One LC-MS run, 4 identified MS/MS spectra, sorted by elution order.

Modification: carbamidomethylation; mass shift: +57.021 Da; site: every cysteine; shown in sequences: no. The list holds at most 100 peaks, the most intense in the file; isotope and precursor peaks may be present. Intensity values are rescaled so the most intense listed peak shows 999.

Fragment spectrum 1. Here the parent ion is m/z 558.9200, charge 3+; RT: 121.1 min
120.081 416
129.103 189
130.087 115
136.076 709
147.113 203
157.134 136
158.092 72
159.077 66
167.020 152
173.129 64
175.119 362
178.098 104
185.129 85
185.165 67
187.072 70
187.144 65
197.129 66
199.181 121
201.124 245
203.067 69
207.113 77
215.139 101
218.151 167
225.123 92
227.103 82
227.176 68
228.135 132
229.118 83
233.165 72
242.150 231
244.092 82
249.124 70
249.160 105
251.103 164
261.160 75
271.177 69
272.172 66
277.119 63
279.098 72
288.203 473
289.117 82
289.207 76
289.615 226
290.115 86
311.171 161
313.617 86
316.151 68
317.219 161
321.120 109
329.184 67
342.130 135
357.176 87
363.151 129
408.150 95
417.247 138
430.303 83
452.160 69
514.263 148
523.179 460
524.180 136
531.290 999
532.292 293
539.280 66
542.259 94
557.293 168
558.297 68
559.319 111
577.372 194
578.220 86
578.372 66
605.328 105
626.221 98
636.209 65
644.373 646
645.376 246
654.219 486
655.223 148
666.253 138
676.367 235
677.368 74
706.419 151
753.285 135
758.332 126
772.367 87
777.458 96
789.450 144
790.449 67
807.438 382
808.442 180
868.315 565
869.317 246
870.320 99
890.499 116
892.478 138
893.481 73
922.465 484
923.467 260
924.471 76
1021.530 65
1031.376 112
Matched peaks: 175.119 -> y1 +R, 288.203 -> y2 +L, 417.247 -> y3 +E, 531.290 -> y4 +N, 644.373 -> y5 +L, 807.438 -> y6 +Y, 922.465 -> y7 +D, 1021.530 -> y8 +V, 1031.376 -> b8, 158.092 -> y1-NH3, 271.177 -> y2-NH3, 514.263 -> y4-NH3, 357.176 -> internal-LNE, 136.076 -> imm. Y, 289.207 -> y2 13C, 532.292 -> y4 13C, 645.376 -> y5 13C, 808.442 -> y6 13C, 923.467 -> y7 13C, 924.471 -> y7 13C2
Rank 1: [+42.0106]-SDYDMVDYLNELR
Posterior probability: 0.90
Modified residues: acetylation on the N-terminus
Intensity explained: 36%
Bonds covered: 8 of 12
Source protein: Importin subunit beta-1 (KPNB1, Q14974)
Residues: 750-762
Probably co-isolated: LQLDSPEDAEFIVAK (3+, m/z 558.96): 147.113 -> y1, 218.151 -> y2, 242.150 -> b2, 317.219 -> y3, 430.303 -> y4, 557.293 -> b5, 577.372 -> y5, 706.419 -> y6, 777.458 -> y7, 892.478 -> y8

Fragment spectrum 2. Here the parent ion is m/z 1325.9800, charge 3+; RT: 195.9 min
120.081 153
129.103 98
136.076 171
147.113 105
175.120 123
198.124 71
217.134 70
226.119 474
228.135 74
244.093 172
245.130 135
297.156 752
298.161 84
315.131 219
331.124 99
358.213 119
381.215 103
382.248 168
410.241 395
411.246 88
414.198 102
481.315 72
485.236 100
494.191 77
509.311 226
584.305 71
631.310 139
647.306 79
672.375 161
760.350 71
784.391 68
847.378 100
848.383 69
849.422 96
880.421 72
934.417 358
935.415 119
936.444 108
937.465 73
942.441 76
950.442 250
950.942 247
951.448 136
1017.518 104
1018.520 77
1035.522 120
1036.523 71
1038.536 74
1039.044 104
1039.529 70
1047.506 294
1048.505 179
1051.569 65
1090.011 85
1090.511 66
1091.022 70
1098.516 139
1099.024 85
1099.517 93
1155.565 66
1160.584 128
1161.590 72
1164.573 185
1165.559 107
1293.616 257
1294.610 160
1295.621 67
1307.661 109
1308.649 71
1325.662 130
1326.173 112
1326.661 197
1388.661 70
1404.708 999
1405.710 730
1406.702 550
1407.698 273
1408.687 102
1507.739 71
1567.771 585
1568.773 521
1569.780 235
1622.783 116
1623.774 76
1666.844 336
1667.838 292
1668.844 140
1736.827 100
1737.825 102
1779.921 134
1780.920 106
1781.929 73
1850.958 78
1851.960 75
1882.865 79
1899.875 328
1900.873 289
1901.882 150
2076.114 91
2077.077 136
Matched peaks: 147.113 -> y1 +K, 381.215 -> y3 +SF, 631.310 -> y5 +SY, 760.350 -> y6 +E, 847.378 -> y7 +S, 934.417 -> y8 +S, 1047.506 -> y9 +I, 1160.584 -> y10 +I, 1307.661 -> y11 +F, 1404.708 -> y12 +P, 1567.771 -> y13 +Y, 784.391 -> y13 2+, 1666.844 -> y14 +V, 1779.921 -> y15 +I, 1850.958 -> y16 +A, 1038.536 -> y18 2+ +PQ, 244.093 -> b2 +DQ, 315.131 -> b3 +A, 414.198 -> b4 +V, 485.236 -> b5 +A, 584.305 -> b6 +V, 849.422 -> b8 +QH, 936.444 -> b9 +S, 1035.522 -> b10 +V, 1164.573 -> b11 +E, 1293.616 -> b12 +E, 647.306 -> b12 2+, 1507.739 -> b14 +IT, 1622.783 -> b15 +D, 1736.827 -> b16 +N, 1899.875 -> b17 +Y, 950.442 -> b17 2+, 1098.516 -> b20 2+ +PQA, 129.103 -> y1-H2O, 1017.518 -> b10-H2O, 1882.865 -> b17-NH3, 1090.011 -> b20-NH3 2+, 198.124 -> internal-PQ-CO, 217.134 -> internal-PF-CO, 226.119 -> internal-PQ, 228.135 -> internal-VQ, 245.130 -> internal-PF, 297.156 -> internal-PQA, 331.124 -> internal-TDN, 358.213 -> internal-PFI, 410.241 -> internal-PQAI, 494.191 -> internal-TDNY, 509.311 -> internal-PQAIV, 672.375 -> internal-PQAIVY, 120.081 -> imm. F, 136.076 -> imm. Y, 298.161 -> internal-PQA 13C, 411.246 -> internal-PQAI 13C, 848.383 -> y7 13C, 935.415 -> y8 13C, 950.942 -> b17 2+ 13C, 951.448 -> b17 2+ 13C2, 1018.520 -> b10-H2O 13C, 1036.523 -> b10 13C, 1039.044 -> y18 2+ 13C, 1048.505 -> y9 13C, 1090.511 -> b20-NH3 2+ 13C, 1091.022 -> b20-NH3 2+ 13C2, 1099.024 -> b20 2+ 13C, 1099.517 -> b20 2+ 13C2, 1161.590 -> y10 13C, 1294.610 -> b12 13C, 1295.621 -> b12 13C2, 1405.710 -> y12 13C, 1568.773 -> y13 13C, 1569.780 -> y13 13C2, 1623.774 -> b15 13C, 1667.838 -> y14 13C, 1668.844 -> y14 13C2, 1737.825 -> b16 13C, 1780.920 -> y15 13C, 1781.929 -> y15 13C2, 1851.960 -> y16 13C, 1900.873 -> b17 13C, 1901.882 -> b17 13C2
Rank 1: DQAVAVQHSVEEITDNYPQAIVYPFIISSESYSFK isolated at M+1
Posterior probability: 0.90
Modified residues: none
Intensity explained: 84%
Bonds covered: 28 of 34
Source protein: DNA-dependent protein kinase catalytic subunit (PRKDC, P78527)
Residues: 3509-3543

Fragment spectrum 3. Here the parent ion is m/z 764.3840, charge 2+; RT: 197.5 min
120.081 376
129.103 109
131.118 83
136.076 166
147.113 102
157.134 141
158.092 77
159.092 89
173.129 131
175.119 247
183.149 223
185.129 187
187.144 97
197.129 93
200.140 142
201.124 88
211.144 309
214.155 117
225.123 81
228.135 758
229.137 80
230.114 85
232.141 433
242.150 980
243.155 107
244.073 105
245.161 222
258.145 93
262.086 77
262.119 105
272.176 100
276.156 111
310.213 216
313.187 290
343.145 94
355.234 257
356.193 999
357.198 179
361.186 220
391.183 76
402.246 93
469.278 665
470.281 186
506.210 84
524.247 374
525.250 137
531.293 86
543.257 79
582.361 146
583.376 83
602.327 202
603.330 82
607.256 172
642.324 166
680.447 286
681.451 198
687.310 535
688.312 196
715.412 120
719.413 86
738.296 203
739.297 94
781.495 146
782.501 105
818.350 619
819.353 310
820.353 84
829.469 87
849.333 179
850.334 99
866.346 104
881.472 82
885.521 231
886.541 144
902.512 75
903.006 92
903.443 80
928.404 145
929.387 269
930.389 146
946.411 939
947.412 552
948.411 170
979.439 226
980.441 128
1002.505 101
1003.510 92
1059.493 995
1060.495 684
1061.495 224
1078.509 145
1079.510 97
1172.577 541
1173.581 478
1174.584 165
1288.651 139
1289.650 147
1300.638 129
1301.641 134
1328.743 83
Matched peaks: 175.119 -> y1 +R, 232.141 -> y2 +G, 361.186 -> y3 +E, 524.247 -> y4 +Y, 687.310 -> y5 +Y, 818.350 -> y6 +M, 946.411 -> y7 +Q, 1059.493 -> y8 +L, 1172.577 -> y9 +L, 1300.638 -> y10 +Q, 228.135 -> b2 +[+43.0058]-AL, 356.193 -> b3 +Q, 469.278 -> b4 +L, 582.361 -> b5 +L, 158.092 -> y1-NH3, 928.404 -> y7-H2O, 929.387 -> y7-NH3, 200.140 -> a2, 214.155 -> internal-LQ-CO, 242.150 -> internal-LQ, 355.234 -> internal-LQL, 136.076 -> imm. Y, 229.137 -> b2 13C, 243.155 -> internal-LQ 13C, 357.198 -> b3 13C, 470.281 -> b4 13C, 525.250 -> y4 13C, 688.312 -> y5 13C, 819.353 -> y6 13C, 820.353 -> y6 13C2, 930.389 -> y7-NH3 13C, 947.412 -> y7 13C, 948.411 -> y7 13C2, 1060.495 -> y8 13C, 1061.495 -> y8 13C2, 1173.581 -> y9 13C, 1174.584 -> y9 13C2, 1301.641 -> y10 13C
Rank 1: [+43.0058]-ALQLLQMYYEGR
Posterior probability: 0.99
Modified residues: carbamylation on the N-terminus
Intensity explained: 62%
Bonds covered: 10 of 11
Source protein: RNA cytidine acetyltransferase (NAT10, Q9H0A0)
Residues: 644-655

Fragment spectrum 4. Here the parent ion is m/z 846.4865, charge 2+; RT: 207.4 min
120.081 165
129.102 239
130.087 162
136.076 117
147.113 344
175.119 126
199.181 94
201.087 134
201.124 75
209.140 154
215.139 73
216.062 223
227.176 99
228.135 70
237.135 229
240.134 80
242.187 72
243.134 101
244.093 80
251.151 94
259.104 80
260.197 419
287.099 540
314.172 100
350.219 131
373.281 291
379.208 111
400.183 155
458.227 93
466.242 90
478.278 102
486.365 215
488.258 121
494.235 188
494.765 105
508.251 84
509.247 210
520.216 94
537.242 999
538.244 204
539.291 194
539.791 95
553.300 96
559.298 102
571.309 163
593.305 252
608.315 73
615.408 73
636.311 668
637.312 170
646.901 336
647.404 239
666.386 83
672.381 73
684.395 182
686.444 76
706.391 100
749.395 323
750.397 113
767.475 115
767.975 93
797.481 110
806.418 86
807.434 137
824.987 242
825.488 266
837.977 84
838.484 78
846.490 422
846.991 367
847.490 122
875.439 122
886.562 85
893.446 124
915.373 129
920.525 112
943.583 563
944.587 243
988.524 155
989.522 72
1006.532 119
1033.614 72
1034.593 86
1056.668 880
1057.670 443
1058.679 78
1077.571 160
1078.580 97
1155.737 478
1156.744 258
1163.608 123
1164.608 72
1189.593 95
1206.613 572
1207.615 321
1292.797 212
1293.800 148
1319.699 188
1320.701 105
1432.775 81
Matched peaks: 147.113 -> y1 +K, 260.197 -> y2 +L, 373.281 -> y3 +L, 486.365 -> y4 +I, 615.408 -> y5 +E, 686.444 -> y6 +A, 886.562 -> y8 +SL, 943.583 -> y9 +G, 1056.668 -> y10 +I, 1155.737 -> y11 +V, 1292.797 -> y12 +H, 646.901 -> y12 2+, 767.475 -> y15 2+ +GAL, 216.062 -> b2 +[+43.0058]-DG, 287.099 -> b3 +A, 400.183 -> b4 +L, 537.242 -> b5 +H, 636.311 -> b6 +V, 749.395 -> b7 +I, 806.418 -> b8 +G, 893.446 -> b9 +S, 1006.532 -> b10 +L, 1077.571 -> b11 +A, 539.291 -> b11 2+, 1206.613 -> b12 +E, 1319.699 -> b13 +I, 1432.775 -> b14 +L, 129.102 -> y1-H2O, 130.087 -> y1-NH3, 242.187 -> y2-H2O, 875.439 -> b9-H2O, 988.524 -> b10-H2O, 494.765 -> b10-H2O 2+, 259.104 -> a3, 509.247 -> a5, 608.315 -> a6, 837.977 -> precursor-NH3 2+, 846.490 -> precursor 2+, 199.181 -> internal-IL-CO, 201.087 -> internal-AE, 201.124 -> internal-SL, 209.140 -> internal-HV-CO, 215.139 -> internal-EI-CO, 227.176 -> internal-IL, 237.135 -> internal-HV, 243.134 -> internal-EI, 251.151 -> internal-LH, 314.172 -> internal-LAE, 350.219 -> internal-LHV, 379.208 -> internal-GALH, 538.244 -> b5 13C, 539.791 -> b11 2+ 13C, 637.312 -> b6 13C, 647.404 -> y12 2+ 13C, 750.397 -> b7 13C, 767.975 -> y15 2+ 13C, 838.484 -> precursor-NH3 2+ 13C, 846.991 -> precursor 2+ 13C, 847.490 -> precursor 2+ 13C2, 944.587 -> y9 13C, 989.522 -> b10-H2O 13C, 1057.670 -> y10 13C, 1058.679 -> y10 13C2, 1078.580 -> b11 13C, 1156.744 -> y11 13C, 1207.615 -> b12 13C, 1293.800 -> y12 13C, 1320.701 -> b13 13C
Rank 1: [+43.0058]-DGALHVIGSLAEILLK
Posterior probability: 0.99
Modified residues: carbamylation on the N-terminus
Intensity explained: 79%
Bonds covered: 15 of 15
Source protein: Importin-8 (IPO8, O15397)
Residues: 431-446

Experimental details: Sample species: Homo sapiens. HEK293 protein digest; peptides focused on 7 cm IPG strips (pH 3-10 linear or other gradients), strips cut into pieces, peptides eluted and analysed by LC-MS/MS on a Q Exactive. Sample conditions: run type: fraction series; strain: HEK293; material: cells; dose: 250 µg peptide; fraction: 02. For digestion, trypsin was used. Method used for fragmentation: HCD.